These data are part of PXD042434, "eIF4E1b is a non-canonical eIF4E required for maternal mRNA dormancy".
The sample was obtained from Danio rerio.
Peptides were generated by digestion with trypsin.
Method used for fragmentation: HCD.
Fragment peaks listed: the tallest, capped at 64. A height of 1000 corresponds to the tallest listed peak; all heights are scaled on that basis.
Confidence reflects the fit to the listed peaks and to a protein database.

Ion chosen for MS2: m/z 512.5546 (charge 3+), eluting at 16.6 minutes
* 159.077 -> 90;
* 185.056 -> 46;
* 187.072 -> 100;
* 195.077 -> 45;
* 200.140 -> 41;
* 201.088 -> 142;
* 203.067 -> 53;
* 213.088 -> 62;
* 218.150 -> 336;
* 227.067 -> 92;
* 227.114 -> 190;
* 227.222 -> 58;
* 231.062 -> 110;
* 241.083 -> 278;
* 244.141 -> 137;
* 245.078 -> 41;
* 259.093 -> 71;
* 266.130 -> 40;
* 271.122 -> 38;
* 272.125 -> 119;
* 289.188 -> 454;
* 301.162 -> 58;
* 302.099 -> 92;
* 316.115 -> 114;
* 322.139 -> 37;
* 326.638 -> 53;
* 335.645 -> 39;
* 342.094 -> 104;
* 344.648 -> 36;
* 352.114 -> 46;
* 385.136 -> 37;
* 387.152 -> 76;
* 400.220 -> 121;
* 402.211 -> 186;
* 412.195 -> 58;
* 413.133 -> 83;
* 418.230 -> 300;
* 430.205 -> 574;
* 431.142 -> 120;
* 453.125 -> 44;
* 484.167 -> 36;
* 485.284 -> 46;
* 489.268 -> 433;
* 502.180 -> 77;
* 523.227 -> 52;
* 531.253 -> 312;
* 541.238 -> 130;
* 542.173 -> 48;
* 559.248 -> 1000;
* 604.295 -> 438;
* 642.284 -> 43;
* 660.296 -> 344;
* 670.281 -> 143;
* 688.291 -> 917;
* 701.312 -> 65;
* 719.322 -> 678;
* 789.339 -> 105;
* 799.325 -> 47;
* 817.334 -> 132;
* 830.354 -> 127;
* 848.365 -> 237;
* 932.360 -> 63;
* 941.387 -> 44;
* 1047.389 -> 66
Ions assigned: 218.150 y2 +AK, 289.188 y3 +A, 418.230 y4 +E, 489.268 y5 +A, 604.295 y6 +D, 719.322 y7 +D, 848.365 y8 +E, 244.141 b2 +SR, 301.162 b3 +G, 430.205 b4 +E, 559.248 b5 +E, 688.291 b6 +E, 344.648 b6++, 817.334 b7 +E, 932.360 b8 +D, 1047.389 b9 +D, 200.140 y2-H2O, 400.220 y4-H2O, 701.312 y7-H2O, 830.354 y8-H2O, 227.114 b2-NH3, 412.195 b4-H2O, 541.238 b5-H2O, 271.122 b5-H2O++, 670.281 b6-H2O, 335.645 b6-H2O++, 799.325 b7-H2O, 402.211 a4, 531.253 a5, 660.296 a6, 789.339 a7, 159.077 internal GE-CO, 187.072 internal GE, 201.088 internal AE, 203.067 internal DD-CO, 227.067 internal ED-H2O, 231.062 internal DD, 241.083 internal EE-H2O, 245.078 internal ED, 259.093 internal EE, 272.125 internal AEA, 302.099 internal DDA, 316.115 internal GEE, 387.152 internal DAEA, 431.142 internal EDDA
Best candidate: SRGEEEEDDAEAAK, probability 0.99
Modified residues: none | Chemical formula: C59H94N18O30 | Calculated mass: 1534.6383 Da | Precursor mass error: +2.4 ppm | Protein match: Eukaryotic translation initiation factor 4 gamma 1a isoform X1 (eif4g1a, A0A8M3B020) | Protein positions: 766-779 | Species: Danio rerio | Precursor neutral mass: 1534.642 Da